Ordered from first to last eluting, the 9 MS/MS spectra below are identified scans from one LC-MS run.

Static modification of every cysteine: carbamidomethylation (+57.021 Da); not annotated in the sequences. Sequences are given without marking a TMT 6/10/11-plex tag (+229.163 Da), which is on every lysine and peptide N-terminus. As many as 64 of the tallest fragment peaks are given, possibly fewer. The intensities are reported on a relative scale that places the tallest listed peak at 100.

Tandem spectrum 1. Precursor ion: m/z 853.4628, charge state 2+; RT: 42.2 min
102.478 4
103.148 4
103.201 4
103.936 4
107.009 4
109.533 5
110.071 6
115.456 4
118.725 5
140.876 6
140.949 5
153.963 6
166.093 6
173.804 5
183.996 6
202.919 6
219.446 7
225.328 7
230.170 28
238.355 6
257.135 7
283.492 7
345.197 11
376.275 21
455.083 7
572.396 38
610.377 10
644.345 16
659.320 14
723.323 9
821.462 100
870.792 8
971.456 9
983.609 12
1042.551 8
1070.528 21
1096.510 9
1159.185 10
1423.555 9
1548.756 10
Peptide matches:
  DM[+15.9949]SGSPASGVPVK (confidence 90%)
PTMs: oxidation on M2
Monoisotopic mass: 1704.9122 Da
Explained intensity: 55%
Cleavages seen: 4 of 12
Observed mass: 1704.911 Da
Annotated peaks: [(230.17, "whole tag"), (345.20, "b1"), (376.28, "y1"), (572.40, "y3"), (659.32, "b5-CH4SO"), (723.32, "b5"), (821.46, "p-CH4SO++"), (983.61, "y8"), (1070.53, "b10-CH4SO")]

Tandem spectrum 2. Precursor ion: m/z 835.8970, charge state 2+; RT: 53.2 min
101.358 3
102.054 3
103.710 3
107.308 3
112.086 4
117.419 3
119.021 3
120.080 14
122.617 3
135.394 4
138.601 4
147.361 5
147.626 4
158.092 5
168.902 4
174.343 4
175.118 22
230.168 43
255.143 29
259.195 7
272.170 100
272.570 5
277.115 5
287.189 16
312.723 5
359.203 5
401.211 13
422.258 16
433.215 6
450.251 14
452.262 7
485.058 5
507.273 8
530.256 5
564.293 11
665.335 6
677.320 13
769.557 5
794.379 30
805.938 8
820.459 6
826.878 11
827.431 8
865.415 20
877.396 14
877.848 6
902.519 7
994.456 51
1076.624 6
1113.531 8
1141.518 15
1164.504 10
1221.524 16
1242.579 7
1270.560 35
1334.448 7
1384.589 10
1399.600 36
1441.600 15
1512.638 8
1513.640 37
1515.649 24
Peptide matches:
  GYGGTEAEFEEPR (confidence 99%)
PTMs: only the fixed ones
Monoisotopic mass: 1669.7787 Da
Explained intensity: 74%
Cleavages seen: 12 of 12
Observed mass: 1669.779 Da
Annotated peaks: [(102.05, "immonium E"), (112.09, "immonium R-NH3"), (120.08, "immonium F"), (158.09, "y1-NH3"), (175.12, "y1"), (230.17, "whole tag"), (255.14, "y2-NH3"), (259.20, "a1"), (272.17, "y2"), (277.12, "int EF"), (287.19, "b1"), (401.21, "y3"), (422.26, "a2"), (450.25, "b2"), (507.27, "b3"), (530.26, "y4"), (564.29, "b4"), (665.34, "b5"), (677.32, "y5"), (794.38, "b6"), (826.88, "p-H2O++"), (865.42, "b7"), (877.40, "y7"), (994.46, "b8"), (1113.53, "a9"), (1141.52, "b9"), (1164.50, "y10"), (1221.52, "y11"), (1242.58, "a10"), (1270.56, "b10"), (1384.59, "y12"), (1399.60, "b11")]

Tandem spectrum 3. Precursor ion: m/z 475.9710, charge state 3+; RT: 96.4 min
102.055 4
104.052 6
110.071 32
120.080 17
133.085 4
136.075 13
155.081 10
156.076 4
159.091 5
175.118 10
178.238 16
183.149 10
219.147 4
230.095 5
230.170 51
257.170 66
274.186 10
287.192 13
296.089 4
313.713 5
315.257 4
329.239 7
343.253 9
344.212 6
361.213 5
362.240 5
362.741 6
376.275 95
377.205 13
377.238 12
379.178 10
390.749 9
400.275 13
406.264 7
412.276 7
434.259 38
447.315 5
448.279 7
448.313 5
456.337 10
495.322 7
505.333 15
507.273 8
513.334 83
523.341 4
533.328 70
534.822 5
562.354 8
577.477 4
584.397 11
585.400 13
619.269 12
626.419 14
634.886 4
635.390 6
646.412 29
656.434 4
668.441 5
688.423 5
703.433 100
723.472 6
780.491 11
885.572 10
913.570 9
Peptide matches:
  GFVLGPIHK (confidence 99%)
PTMs: only the fixed ones
Monoisotopic mass: 1424.8910 Da
Explained intensity: 70%
Cleavages seen: 8 of 8
Observed mass: 1424.891 Da
Annotated peaks: [(110.07, "immonium H"), (120.08, "immonium F"), (155.08, "int GP"), (230.17, "whole tag"), (257.17, "y2++"), (287.19, "b1"), (313.71, "y3++"), (362.24, "y4++"), (376.28, "y1"), (390.75, "y5++"), (406.26, "a2"), (434.26, "b2"), (495.32, "y2-H2O"), (505.33, "a3"), (513.33, "y2"), (533.33, "b3"), (626.42, "y3"), (646.41, "b4"), (703.43, "b5"), (723.47, "y4"), (780.49, "y5"), (885.57, "a7"), (913.57, "b7")]

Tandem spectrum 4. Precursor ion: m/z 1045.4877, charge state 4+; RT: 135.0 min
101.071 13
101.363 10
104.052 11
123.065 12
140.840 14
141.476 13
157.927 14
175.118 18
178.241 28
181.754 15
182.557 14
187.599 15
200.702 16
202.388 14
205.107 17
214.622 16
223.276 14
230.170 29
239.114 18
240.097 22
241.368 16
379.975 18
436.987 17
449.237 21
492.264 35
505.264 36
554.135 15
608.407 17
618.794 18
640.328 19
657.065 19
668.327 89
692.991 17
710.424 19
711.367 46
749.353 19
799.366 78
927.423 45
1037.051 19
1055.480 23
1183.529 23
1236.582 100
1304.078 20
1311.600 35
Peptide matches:
  GSMYMQQQQPLLSTQDFNMAADIDPQNADVYHHR (confidence 90%)
PTMs: only the fixed ones
Monoisotopic mass: 4177.9247 Da
Explained intensity: 53%
Cleavages seen: 10 of 33
Observed mass: 4177.922 Da
Annotated peaks: [(101.07, "immonium Q"), (104.05, "immonium M"), (175.12, "y1"), (230.17, "whole tag"), (449.24, "y3"), (505.26, "b3"), (618.79, "y10++"), (640.33, "a4"), (668.33, "b4"), (711.37, "y5"), (799.37, "b5"), (927.42, "b6"), (1055.48, "b7"), (1236.58, "y10"), (1311.60, "b9")]

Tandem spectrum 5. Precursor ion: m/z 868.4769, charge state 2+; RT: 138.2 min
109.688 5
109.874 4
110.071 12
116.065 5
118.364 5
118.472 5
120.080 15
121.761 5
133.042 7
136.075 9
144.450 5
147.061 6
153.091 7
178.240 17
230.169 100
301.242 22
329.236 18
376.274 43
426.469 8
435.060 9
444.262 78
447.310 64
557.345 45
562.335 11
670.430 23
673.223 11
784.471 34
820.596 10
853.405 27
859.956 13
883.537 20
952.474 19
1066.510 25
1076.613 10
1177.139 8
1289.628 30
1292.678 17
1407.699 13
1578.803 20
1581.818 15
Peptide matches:
  VDLLNVCMDAK (confidence 99%)
PTMs: only the fixed ones
Monoisotopic mass: 1734.9414 Da
Explained intensity: 76%
Cleavages seen: 9 of 10
Observed mass: 1734.939 Da
Annotated peaks: [(133.04, "immonium C(cam)"), (230.17, "whole tag"), (301.24, "a1"), (329.24, "b1"), (376.27, "y1"), (444.26, "b2"), (447.31, "y2"), (557.35, "b3"), (562.34, "y3"), (670.43, "b4"), (784.47, "b5"), (853.41, "y5"), (859.96, "p-NH3++"), (883.54, "b6"), (952.47, "y6"), (1066.51, "y7"), (1289.63, "b9"), (1292.68, "y9"), (1407.70, "y10")]

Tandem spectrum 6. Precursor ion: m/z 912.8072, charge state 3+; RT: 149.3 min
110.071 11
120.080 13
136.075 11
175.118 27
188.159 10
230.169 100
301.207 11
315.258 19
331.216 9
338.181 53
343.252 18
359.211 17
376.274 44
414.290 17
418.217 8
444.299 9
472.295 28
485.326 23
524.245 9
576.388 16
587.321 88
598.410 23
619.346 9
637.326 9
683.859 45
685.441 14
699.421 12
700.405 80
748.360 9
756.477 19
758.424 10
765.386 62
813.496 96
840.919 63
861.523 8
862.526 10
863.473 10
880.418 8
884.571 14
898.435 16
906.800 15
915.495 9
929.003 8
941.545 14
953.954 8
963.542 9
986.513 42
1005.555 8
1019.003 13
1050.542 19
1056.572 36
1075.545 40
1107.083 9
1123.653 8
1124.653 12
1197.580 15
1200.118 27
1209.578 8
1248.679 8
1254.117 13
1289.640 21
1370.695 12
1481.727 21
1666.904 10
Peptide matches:
  LEDLLQDAQDEKDQLGEYR (confidence 99%)
PTMs: only the fixed ones
Monoisotopic mass: 2735.4019 Da
Explained intensity: 71%
Cleavages seen: 15 of 18
Observed mass: 2735.400 Da
Annotated peaks: [(136.08, "immonium Y"), (175.12, "y1"), (230.17, "whole tag"), (315.26, "a1"), (338.18, "y2"), (343.25, "b1"), (444.30, "a2"), (472.30, "b2"), (524.25, "y4"), (587.32, "b3"), (637.33, "y5"), (683.86, "y9++"), (700.41, "b4"), (748.36, "y6-NH3"), (765.39, "y6"), (813.50, "b5"), (840.92, "y12++"), (880.42, "y7"), (898.44, "y13++"), (906.80, "p-H2O+++"), (929.00, "b12++"), (941.55, "b6"), (953.95, "y14-NH3++"), (986.51, "b13++"), (1019.00, "y15++"), (1050.54, "b14++"), (1056.57, "b7"), (1075.55, "y16++"), (1107.08, "b15++"), (1197.58, "y18++"), (1200.12, "b17++"), (1370.70, "b10"), (1481.73, "y10")]

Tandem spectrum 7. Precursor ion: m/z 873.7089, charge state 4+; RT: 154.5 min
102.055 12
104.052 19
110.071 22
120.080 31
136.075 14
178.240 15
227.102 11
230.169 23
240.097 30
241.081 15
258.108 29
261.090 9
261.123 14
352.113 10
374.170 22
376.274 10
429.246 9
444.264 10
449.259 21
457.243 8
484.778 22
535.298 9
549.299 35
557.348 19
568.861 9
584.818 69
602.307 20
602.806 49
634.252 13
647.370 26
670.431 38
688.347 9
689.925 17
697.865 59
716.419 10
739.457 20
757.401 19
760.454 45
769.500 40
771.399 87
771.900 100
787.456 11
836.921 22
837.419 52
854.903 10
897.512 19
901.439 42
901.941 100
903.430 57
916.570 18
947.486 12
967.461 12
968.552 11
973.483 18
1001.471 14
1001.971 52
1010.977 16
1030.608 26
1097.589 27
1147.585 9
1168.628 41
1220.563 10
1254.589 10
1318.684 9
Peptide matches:
  VDLLVFNPPYVVTPPEEVGSHGVEAAWAGGR (confidence 90%)
PTMs: only the fixed ones
Monoisotopic mass: 3490.8088 Da
Explained intensity: 22%
Cleavages seen: 11 of 30
Observed mass: 3490.806 Da
Annotated peaks: [(102.06, "immonium E"), (110.07, "immonium H"), (120.08, "immonium F"), (136.08, "immonium Y"), (230.17, "whole tag"), (444.26, "b2"), (557.35, "b3"), (670.43, "b4"), (688.35, "y7"), (769.50, "b5"), (854.90, "y17++"), (903.43, "y18++"), (916.57, "b6"), (973.48, "y10"), (1030.61, "b7"), (1254.59, "y13")]

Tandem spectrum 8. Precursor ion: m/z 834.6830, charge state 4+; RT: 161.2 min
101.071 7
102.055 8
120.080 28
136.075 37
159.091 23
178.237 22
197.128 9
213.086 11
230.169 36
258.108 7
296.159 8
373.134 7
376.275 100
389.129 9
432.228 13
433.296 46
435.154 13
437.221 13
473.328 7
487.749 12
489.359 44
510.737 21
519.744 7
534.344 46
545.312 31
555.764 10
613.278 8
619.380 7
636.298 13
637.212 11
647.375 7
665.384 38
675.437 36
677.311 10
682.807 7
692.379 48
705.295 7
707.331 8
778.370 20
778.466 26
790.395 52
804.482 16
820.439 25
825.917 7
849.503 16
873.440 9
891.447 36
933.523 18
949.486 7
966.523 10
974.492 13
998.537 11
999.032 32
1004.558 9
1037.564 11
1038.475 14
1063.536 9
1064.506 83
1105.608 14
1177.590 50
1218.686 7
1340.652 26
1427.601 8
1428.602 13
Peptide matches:
  SDLFQEDLYPPTAGPDAALTAEEWLK (confidence 99%)
PTMs: only the fixed ones
Monoisotopic mass: 3334.7015 Da
Explained intensity: 54%
Cleavages seen: 16 of 25
Observed mass: 3334.703 Da
Annotated peaks: [(101.07, "immonium Q"), (102.06, "immonium E"), (120.08, "immonium F"), (136.08, "immonium Y"), (159.09, "immonium W"), (213.09, "int PD"), (230.17, "whole tag"), (258.11, "int QE"), (296.16, "int PPT"), (373.13, "int QED"), (376.28, "y1"), (432.23, "b2"), (489.36, "y2"), (545.31, "b3"), (675.44, "y3"), (692.38, "b4"), (804.48, "y4"), (820.44, "b5"), (933.52, "y5"), (949.49, "b6"), (998.54, "y17++"), (1004.56, "y6"), (1064.51, "b7"), (1105.61, "y7"), (1177.59, "b8"), (1218.69, "y8"), (1340.65, "b9")]
Probably co-isolated: ADCTITM[+15.9949]ADSDLLALMTGK/3 at m/z 834.43, with y2 433.30, y3 534.34, y4 665.38, b4 677.31, y5 778.47, b5 790.40, y6 849.50, b6 891.45, b7 1038.48

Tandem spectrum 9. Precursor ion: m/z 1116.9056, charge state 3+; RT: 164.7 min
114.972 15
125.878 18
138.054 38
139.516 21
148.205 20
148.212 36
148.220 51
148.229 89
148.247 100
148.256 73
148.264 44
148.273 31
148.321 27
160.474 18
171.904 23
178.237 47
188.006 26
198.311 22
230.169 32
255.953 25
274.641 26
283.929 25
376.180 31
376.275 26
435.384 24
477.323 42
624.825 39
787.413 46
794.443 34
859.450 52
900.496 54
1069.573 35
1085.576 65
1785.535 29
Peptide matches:
  SENQVLGQYIENLMSASSVFQTTDTK (confidence 90%)
PTMs: only the fixed ones
Monoisotopic mass: 3347.6961 Da
Explained intensity: 26%
Cleavages seen: 7 of 25
Observed mass: 3347.695 Da
Annotated peaks: [(230.17, "whole tag"), (376.28, "y1"), (477.32, "y2"), (787.41, "b5"), (794.44, "y5"), (900.50, "b6"), (1069.57, "y7"), (1085.58, "b8")]

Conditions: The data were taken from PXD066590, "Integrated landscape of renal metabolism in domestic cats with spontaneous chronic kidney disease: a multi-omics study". Organism of origin: Felis catus. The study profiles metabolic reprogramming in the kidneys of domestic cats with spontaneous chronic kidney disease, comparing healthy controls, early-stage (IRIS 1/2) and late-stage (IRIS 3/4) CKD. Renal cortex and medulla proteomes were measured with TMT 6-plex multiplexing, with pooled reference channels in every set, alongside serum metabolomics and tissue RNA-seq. Sample conditions: material: kidney cortex. The protease here was trypsin. Acquisition was done on Orbitrap Fusion Lumos.